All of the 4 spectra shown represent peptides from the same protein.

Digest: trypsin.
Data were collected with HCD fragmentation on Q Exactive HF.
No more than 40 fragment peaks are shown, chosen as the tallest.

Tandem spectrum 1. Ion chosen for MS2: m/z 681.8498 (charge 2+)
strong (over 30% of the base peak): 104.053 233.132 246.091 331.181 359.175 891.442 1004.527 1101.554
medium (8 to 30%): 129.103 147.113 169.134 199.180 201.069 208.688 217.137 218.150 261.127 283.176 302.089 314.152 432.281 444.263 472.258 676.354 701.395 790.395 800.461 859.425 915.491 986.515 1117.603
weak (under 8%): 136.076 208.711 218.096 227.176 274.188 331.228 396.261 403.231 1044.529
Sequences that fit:
1. GGMILTNDETLAK (confidence 99%)
Labelled peaks: 104.053 -> immonium M, 129.103 -> y1-H2O, 147.113 -> y1, 199.180 -> int. IL-CO, 218.096 -> a3, 218.150 -> y2, 227.176 -> int. IL, 246.091 -> b3, 331.181 -> a4, 359.175 -> b4, 432.281 -> y4, 444.263 -> a5, 472.258 -> b5, 676.354 -> y6, 790.395 -> y7, 891.442 -> y8, 986.515 -> y9-H2O, 1004.527 -> y9, 1117.603 -> y10

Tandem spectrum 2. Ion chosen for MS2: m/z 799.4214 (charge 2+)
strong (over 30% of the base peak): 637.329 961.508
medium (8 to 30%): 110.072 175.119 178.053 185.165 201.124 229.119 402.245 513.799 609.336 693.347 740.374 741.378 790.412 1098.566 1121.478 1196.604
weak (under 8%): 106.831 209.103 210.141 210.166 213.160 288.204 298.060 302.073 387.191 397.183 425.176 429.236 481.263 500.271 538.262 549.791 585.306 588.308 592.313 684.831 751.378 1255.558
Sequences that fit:
1. VLTDAHPIYADGAVR (confidence 99%)
Labelled peaks: 110.072 -> immonium H, 175.119 -> y1, 185.165 -> a2, 209.103 -> int. AH, 213.160 -> b2, 402.245 -> y4, 425.176 -> int. TDAH, 429.236 -> b4, 481.263 -> y9(2+), 500.271 -> b5, 549.791 -> y10(2+), 585.306 -> y11(2+), 588.308 -> y6, 609.336 -> a6, 637.329 -> b6, 684.831 -> y13-NH3(2+), 693.347 -> y13(2+), 741.378 -> y14-NH3(2+), 751.378 -> y7, 790.412 -> p-H2O(2+), 961.508 -> y9, 1098.566 -> y10, 1196.604 -> b11

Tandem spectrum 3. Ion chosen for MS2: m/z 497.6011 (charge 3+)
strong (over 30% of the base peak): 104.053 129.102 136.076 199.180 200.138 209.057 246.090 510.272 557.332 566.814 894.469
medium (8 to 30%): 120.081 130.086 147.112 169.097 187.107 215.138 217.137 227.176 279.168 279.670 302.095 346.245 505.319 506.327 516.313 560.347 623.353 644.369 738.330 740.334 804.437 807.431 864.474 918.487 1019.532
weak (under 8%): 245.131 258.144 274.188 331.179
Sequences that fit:
1. GGMILTNDETLAKK (confidence 99%)
Labelled peaks: 104.053 -> immonium M, 129.102 -> y1-H2O, 130.086 -> y1-NH3, 147.112 -> y1, 246.090 -> b3, 346.245 -> y3, 510.272 -> y9(2+), 566.814 -> y10(2+), 623.353 -> y11(2+), 804.437 -> y7, 918.487 -> y8, 1019.532 -> y9

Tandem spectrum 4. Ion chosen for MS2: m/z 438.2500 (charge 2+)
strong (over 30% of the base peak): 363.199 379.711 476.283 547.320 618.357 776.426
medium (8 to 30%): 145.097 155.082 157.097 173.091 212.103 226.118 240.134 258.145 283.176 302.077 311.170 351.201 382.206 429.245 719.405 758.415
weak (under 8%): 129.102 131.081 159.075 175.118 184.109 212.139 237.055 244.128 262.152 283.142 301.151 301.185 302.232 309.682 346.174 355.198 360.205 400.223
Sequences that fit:
1. VGTAAITSR (confidence 99%)
Labelled peaks: 129.102 -> a2, 131.081 -> int. GT-CO, 145.097 -> int. TA-CO, 155.082 -> int. TA-H2O, 157.097 -> b2, 159.075 -> int. GT, 173.091 -> int. TA, 175.118 -> y1, 226.118 -> int. TAA-H2O, 240.134 -> b3-H2O, 244.128 -> int. TAA, 258.145 -> b3, 262.152 -> y2, 301.151 -> int. GTAA, 309.682 -> y6(2+), 311.170 -> b4-H2O, 346.174 -> y3-NH3, 351.201 -> y7-H2O(2+), 360.205 -> y7(2+), 363.199 -> y3, 379.711 -> y8-H2O(2+), 382.206 -> b5-H2O, 400.223 -> b5, 429.245 -> p-H2O(2+), 476.283 -> y4, 547.320 -> y5, 618.357 -> y6, 719.405 -> y7, 758.415 -> y8-H2O, 776.426 -> y8

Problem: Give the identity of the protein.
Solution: Serine hydroxymethyltransferase (glyA, A0A3Q8CTA1, Liquorilactobacillus hordei).

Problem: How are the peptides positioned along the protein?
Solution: GGMILTNDETLAK (232-244), GGMILTNDETLAKK (232-245), VGTAAITSR (359-367), VLTDAHPIYADGAVR (403-417).

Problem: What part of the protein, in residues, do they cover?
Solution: 38 of the 417 residues, or 9%.